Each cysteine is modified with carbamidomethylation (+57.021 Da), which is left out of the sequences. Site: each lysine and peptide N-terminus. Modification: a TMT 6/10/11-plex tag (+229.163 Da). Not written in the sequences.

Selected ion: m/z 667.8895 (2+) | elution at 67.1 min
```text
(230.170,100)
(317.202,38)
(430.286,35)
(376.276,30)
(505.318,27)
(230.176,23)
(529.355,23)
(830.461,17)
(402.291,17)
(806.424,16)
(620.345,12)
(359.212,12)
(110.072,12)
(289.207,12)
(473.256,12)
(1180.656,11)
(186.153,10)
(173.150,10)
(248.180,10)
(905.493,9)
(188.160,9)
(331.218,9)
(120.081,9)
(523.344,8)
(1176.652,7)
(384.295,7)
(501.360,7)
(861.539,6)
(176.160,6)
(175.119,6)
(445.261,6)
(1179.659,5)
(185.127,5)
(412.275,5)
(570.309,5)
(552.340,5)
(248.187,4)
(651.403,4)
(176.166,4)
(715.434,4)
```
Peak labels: y1 +K 376.28 | y2 +E 505.32 | y3 +D 620.35 | y4 +W 806.42 | y5 +V 905.49 | b1 +S 317.20 | b2 +I 430.29 | b3 +V 529.36 | b4 +W 715.43 | b5 +D 830.46 | b2-H2O 412.28 | a1 289.21 | a2 402.29 | a3 501.36 | tag ion 230.17
First choice: SIVWDEK (secure, 99%)
Modified residues: only the fixed ones | Calculated mass: 1333.7647 Da | Error: -0.2 ppm | Share of listed intensity explained: 63% | Bond coverage: 6 of 6 | Protein: Protein transport protein Sec16A (SEC16A, O15027) | Taxon: Homo sapiens | Stretches of unproven order: none

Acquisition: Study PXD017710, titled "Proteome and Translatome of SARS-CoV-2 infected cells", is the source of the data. The sample under study is from Homo sapiens. Sample conditions: run type: fraction series; material: cells; fraction: 5. Peptides were produced with trypsin as the protease. Instrument: Q Exactive HF, HCD.